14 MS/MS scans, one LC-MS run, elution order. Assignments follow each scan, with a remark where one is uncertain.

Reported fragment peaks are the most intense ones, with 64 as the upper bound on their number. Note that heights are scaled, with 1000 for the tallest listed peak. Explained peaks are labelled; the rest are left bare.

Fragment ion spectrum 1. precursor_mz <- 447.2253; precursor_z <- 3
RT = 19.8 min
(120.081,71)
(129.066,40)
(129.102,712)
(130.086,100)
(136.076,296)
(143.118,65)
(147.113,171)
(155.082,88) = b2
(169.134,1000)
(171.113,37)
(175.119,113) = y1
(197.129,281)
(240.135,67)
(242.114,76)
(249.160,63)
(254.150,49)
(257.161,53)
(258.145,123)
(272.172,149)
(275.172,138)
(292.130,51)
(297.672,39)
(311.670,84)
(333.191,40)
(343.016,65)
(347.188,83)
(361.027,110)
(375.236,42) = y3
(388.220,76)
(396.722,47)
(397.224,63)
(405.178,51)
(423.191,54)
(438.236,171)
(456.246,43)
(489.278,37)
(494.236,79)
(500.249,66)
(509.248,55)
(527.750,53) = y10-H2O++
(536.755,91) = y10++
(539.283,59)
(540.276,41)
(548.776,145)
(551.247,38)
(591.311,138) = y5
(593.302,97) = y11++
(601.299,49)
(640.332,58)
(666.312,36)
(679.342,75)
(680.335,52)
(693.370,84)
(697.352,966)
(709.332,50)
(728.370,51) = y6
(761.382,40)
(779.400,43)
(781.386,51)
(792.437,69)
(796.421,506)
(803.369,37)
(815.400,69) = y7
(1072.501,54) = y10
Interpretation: PGLGAESHTDSLR (confidence 90%)

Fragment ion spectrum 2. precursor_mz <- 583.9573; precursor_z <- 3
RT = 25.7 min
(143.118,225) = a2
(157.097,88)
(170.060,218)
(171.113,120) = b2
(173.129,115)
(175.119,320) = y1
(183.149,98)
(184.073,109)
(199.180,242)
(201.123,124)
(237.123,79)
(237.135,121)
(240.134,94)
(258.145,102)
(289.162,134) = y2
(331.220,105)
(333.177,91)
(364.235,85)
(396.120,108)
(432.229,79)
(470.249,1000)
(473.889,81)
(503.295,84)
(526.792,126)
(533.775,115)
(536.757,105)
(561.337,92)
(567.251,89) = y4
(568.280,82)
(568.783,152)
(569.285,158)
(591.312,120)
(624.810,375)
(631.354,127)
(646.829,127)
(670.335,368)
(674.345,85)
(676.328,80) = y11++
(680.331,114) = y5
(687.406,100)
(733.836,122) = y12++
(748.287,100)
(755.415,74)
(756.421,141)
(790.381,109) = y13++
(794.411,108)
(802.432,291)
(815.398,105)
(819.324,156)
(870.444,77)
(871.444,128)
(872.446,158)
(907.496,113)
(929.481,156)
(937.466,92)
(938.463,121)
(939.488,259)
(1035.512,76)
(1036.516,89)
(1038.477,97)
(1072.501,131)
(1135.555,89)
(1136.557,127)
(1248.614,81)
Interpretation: AVIDFKSN(deam)GHIYDNR (confidence 80%); anything else (confidence 20%)

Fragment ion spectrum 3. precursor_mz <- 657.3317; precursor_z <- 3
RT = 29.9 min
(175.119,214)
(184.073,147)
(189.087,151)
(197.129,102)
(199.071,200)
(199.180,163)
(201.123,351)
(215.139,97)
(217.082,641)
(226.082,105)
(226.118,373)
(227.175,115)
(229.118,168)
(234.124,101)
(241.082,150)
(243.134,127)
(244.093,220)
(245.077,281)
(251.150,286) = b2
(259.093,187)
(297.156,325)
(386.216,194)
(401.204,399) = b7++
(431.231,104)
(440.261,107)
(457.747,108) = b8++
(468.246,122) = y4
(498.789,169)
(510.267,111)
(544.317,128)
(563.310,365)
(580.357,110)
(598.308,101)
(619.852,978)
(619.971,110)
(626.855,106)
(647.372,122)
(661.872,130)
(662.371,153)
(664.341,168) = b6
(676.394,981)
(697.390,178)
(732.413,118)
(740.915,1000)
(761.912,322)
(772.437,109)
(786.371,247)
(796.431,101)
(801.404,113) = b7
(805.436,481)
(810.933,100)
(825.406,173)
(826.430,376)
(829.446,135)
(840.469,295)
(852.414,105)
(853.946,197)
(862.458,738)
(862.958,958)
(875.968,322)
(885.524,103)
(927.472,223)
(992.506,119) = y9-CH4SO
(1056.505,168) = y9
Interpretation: IHQDGIHILVNM(ox)N(deam)GYTK (confidence 35%); anything else (confidence 65%)

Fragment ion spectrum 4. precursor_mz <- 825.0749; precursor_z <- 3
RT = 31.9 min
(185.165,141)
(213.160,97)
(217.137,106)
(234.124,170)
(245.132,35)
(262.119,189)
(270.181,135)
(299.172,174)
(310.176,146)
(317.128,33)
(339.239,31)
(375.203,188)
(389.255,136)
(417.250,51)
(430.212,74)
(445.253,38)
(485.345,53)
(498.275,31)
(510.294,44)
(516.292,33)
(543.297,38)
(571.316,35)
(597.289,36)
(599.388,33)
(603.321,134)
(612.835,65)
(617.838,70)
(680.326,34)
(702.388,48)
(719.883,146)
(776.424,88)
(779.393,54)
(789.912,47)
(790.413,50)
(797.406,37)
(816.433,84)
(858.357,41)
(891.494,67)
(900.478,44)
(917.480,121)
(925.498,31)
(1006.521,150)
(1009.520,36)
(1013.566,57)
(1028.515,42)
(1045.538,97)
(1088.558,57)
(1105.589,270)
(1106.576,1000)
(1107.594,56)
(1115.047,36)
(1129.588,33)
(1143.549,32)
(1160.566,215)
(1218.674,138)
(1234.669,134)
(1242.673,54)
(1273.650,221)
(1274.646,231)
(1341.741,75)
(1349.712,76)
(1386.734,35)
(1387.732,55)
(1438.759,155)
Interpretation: no peptide assigned

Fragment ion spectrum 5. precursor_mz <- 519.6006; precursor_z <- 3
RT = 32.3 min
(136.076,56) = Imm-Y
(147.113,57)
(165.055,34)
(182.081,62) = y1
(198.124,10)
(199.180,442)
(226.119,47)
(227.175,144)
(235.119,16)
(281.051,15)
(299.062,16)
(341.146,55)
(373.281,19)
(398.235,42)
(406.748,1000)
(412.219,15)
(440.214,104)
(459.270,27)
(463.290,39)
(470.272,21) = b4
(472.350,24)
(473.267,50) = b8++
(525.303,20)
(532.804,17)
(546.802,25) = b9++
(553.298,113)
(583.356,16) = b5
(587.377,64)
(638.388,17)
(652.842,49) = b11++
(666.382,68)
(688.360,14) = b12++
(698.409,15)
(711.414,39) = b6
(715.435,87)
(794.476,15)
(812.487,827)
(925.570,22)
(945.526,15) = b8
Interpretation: RAIELQPHFPDAY (confidence 90%)

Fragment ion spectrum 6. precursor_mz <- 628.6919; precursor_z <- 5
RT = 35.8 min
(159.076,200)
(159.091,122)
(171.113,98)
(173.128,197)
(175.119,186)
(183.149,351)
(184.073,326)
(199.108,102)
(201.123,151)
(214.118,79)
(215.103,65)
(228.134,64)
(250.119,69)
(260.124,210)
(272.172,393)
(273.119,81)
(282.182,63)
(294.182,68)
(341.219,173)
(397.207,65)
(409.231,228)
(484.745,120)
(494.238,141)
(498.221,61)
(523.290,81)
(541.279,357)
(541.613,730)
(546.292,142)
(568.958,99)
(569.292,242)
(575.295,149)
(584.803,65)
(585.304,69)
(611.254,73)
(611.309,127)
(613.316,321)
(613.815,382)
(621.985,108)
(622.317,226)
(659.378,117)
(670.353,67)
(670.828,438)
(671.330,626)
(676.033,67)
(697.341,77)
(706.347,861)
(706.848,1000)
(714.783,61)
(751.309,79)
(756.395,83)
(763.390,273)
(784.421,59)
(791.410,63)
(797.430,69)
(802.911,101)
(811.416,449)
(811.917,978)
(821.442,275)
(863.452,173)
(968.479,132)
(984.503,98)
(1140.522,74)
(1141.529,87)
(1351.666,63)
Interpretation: unidentified

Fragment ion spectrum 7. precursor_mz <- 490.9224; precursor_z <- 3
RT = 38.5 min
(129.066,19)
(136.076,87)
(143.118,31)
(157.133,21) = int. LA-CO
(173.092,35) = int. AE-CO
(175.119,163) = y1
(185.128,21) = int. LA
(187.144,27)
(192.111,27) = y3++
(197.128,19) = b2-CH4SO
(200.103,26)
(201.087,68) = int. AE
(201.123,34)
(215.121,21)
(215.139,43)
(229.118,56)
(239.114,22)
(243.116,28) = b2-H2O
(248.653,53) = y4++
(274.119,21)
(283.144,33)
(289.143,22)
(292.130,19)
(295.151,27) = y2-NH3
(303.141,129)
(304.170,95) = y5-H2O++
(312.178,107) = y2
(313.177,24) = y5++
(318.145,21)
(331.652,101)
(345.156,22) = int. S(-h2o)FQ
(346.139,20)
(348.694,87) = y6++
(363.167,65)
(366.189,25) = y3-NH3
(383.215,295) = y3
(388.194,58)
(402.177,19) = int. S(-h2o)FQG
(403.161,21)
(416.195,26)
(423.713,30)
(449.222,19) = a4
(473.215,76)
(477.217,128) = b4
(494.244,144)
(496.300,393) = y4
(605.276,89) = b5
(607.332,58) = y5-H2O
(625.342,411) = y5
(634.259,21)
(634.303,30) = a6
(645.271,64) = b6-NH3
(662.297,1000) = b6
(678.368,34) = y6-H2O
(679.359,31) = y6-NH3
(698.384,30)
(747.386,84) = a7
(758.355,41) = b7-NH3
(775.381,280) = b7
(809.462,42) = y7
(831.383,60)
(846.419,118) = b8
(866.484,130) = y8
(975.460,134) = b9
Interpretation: M(ox)LS(-h2o)FQGLAELAHR (confidence 80%); anything else (confidence 20%)

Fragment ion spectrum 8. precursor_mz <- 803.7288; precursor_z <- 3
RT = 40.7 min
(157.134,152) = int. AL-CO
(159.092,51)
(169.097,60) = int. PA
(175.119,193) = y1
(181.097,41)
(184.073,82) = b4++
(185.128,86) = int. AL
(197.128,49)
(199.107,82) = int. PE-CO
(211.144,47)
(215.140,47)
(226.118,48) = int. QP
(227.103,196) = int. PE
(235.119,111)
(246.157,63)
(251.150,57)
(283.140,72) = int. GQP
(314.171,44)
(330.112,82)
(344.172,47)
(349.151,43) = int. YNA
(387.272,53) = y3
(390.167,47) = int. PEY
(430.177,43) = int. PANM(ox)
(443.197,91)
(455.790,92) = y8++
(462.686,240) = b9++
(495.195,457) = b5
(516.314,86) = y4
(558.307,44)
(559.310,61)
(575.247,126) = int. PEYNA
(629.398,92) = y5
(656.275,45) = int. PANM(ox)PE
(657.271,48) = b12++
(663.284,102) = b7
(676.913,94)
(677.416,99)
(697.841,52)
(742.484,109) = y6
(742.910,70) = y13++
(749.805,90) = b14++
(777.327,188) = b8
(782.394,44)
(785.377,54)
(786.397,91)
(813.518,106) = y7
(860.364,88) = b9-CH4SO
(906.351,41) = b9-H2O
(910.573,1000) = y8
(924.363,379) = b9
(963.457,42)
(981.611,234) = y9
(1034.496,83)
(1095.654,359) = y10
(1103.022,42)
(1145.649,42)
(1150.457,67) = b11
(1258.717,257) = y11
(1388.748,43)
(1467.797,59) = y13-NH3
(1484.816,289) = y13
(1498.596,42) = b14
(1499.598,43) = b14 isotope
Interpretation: HGN(deam)GQPANM(ox)PEYNAPALLELVR selected as M+1 (confidence 85%); anything else (confidence 15%)

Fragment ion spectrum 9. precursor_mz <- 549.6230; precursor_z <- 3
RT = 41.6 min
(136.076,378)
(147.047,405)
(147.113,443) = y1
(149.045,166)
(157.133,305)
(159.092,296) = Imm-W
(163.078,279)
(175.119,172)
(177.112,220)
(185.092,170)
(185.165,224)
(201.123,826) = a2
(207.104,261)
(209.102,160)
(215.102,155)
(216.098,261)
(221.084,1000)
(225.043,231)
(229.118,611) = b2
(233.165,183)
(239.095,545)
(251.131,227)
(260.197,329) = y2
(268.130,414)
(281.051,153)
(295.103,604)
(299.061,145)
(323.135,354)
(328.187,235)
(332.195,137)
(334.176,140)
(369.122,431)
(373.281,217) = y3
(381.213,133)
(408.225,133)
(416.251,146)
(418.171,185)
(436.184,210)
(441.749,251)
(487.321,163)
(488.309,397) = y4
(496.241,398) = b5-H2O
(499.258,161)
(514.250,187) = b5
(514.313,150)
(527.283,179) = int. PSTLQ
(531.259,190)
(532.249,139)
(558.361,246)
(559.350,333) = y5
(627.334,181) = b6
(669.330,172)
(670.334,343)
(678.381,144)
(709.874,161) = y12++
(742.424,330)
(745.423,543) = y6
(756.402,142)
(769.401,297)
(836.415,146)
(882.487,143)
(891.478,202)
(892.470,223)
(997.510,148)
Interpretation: IDPSTLQM(ox)WAN(deam)ILK (confidence 95%)

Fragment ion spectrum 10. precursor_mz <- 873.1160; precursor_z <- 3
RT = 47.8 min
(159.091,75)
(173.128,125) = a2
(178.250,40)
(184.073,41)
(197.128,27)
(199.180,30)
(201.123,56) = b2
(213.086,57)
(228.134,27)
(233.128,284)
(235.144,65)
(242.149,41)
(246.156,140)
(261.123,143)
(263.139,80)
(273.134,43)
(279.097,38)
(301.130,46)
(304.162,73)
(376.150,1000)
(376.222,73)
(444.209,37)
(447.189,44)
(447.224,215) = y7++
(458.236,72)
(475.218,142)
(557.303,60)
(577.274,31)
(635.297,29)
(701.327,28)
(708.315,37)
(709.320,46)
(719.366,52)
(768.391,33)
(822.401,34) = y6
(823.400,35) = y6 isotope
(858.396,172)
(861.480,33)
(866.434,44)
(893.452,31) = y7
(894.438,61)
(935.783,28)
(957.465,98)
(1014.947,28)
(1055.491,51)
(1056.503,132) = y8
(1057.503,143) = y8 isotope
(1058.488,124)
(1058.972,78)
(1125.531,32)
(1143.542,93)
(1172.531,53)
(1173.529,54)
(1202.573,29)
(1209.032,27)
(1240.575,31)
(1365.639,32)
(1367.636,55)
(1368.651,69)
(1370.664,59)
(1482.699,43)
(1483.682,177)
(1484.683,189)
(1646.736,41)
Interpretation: SITVDENGKSFAVVLYADFQERK selected as M+1 (confidence 55%); anything else (confidence 45%)

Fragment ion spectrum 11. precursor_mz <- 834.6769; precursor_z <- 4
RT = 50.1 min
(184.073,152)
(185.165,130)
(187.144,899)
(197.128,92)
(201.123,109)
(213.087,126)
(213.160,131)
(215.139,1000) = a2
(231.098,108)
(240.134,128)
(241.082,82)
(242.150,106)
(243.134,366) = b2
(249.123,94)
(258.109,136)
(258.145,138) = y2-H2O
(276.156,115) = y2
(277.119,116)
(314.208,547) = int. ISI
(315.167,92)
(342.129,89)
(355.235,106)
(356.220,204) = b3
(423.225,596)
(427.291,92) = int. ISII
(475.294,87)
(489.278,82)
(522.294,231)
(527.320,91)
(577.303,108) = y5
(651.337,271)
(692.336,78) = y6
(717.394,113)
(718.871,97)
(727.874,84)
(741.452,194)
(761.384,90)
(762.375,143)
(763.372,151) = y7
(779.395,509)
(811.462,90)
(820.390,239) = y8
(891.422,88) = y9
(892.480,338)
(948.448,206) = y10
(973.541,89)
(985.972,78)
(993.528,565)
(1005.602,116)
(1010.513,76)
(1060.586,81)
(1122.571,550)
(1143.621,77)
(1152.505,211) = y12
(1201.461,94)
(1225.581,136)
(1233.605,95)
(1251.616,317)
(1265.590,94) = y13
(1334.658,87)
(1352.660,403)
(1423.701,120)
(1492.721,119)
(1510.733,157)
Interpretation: LELFPVELEKDSEGLGISIIGM(ox)GAGADMGLEK selected as M+1 (confidence 90%)

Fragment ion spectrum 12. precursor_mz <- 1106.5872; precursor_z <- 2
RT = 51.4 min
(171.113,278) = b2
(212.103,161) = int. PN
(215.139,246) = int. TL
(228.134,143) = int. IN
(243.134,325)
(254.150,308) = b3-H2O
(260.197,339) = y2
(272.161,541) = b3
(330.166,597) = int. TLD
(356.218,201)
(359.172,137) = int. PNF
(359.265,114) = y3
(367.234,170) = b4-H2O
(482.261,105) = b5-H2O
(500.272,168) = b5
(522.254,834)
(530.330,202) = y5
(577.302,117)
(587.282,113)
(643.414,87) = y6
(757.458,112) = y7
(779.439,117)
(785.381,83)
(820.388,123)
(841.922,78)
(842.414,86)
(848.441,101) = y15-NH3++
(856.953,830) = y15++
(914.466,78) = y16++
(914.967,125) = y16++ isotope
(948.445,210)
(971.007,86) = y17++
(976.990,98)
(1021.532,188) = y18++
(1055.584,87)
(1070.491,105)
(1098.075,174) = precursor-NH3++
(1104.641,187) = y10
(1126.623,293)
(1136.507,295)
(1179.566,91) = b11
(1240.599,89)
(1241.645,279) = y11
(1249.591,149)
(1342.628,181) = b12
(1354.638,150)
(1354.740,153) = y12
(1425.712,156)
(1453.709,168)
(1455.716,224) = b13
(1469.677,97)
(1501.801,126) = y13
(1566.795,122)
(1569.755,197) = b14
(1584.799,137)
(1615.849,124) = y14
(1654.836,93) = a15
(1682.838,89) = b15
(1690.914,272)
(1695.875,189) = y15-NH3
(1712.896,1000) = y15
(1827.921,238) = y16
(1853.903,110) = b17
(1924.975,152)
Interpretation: AVTLDPNFLDAYINLGNVLK + a sodium ion in place of a proton (+21.982 Da) (site open) (confidence 90%)

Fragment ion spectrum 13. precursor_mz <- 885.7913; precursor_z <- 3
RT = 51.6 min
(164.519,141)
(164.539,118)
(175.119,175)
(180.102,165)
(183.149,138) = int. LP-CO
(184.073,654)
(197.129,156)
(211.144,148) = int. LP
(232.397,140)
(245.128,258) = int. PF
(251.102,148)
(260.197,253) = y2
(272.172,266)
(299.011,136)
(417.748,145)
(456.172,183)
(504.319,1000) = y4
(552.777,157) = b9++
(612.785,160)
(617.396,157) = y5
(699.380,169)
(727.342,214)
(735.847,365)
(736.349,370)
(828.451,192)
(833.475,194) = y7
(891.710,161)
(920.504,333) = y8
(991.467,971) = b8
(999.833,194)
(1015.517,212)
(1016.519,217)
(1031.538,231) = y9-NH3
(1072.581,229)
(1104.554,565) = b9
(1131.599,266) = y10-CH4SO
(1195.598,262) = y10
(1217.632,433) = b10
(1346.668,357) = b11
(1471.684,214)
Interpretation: NRDVLFMDLIELM(ox)QSSELPFIK selected as M+1 (confidence 90%)

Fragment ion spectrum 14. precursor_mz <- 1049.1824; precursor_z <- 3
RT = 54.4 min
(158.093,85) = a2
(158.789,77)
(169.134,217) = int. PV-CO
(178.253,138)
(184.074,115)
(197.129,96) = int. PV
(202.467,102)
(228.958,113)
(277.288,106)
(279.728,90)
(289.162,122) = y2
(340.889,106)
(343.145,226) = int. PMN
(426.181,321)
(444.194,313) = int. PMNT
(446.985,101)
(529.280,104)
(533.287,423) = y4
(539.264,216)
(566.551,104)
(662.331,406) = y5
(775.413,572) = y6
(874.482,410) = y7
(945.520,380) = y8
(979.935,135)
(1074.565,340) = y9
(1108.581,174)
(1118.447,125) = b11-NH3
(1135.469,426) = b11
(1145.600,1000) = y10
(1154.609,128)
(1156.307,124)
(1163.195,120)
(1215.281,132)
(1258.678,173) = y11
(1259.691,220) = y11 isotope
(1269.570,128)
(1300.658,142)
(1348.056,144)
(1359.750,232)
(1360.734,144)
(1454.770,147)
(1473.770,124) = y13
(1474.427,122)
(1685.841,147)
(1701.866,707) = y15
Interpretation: NADSSNTALNM(ox)PVIPMNTIAEAVIEMINR (confidence 90%)

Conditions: Sample from Homo sapiens. The study examines how ferroptosis-induced reactive oxygen species oxidise and activate O-GlcNAc transferase (OGT), which O-GlcNAcylates FOXK2 to drive SLC7A11 transcription and ferroptosis resistance in hepatocellular carcinoma. Immunoprecipitated FOXK2 and gel-purified OGT were digested and analysed by LC-MS/MS to map O-GlcNAcylation and oxidation sites. Sample conditions: material: gel band of OGT protein; extract: SDS-PAGE in-gel trypsin digest. Digestion was done with trypsin. Data were collected with HCD fragmentation on Orbitrap Fusion Lumos.